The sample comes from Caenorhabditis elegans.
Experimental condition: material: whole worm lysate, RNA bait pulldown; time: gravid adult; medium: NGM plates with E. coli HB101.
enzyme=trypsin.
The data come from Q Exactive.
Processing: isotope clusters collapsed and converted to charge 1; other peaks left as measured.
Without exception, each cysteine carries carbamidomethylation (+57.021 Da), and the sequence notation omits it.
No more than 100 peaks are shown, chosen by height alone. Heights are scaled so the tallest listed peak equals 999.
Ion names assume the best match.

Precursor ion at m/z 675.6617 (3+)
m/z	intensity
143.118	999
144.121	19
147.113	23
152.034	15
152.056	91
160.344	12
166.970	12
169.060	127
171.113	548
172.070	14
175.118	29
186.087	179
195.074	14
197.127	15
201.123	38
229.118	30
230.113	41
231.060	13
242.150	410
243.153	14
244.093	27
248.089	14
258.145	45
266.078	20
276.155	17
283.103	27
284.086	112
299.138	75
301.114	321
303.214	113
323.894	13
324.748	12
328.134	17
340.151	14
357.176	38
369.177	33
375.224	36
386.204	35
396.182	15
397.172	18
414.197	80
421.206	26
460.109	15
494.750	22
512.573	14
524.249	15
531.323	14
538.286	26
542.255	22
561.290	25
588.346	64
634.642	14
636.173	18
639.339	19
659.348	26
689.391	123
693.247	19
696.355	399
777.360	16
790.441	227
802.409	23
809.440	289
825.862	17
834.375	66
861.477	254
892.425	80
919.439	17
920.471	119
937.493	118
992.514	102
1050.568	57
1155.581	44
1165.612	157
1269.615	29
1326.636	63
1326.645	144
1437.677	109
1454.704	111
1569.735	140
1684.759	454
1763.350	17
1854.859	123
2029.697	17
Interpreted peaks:
- y1 +K, 147.11
- y2 +R, 303.21
- y4 +LD, 531.32
- y5 +G, 588.35
- y6 +T, 689.39
- y7 +T, 790.44
- y8 +A, 861.48
- y9 +M, 992.51
- y10 +Y, 1155.58
- y11 +N, 1269.62
- y12 +G, 1326.65
- y13 +Q, 1454.70
- y14 +D, 1569.74
- y15 +D, 1684.76
- y16++ +V, 892.43
- y17 +A, 1854.86
- b2 +GI, 171.11
- b3 +A, 242.15
- y13-NH3, 1437.68
- y15-NH3++, 834.38
- a2, 143.12
- int GN, 172.07
- int QG, 186.09
- int LD-CO, 201.12
- int LD, 229.12
- int DD, 231.06
- int DQ, 244.09
- int DQG, 301.11
- a2 isotope, 144.12
- b3 isotope, 243.15
Best candidate: GIAVDDQGNYMATTGLDRK - 99%
Elemental formula: C84H137N25O31S; Calculated monoisotopic mass: 2023.9633 Da; Precursor error: -0.0 ppm; Share of listed intensity explained: 65%; Bond coverage: 16 of 18; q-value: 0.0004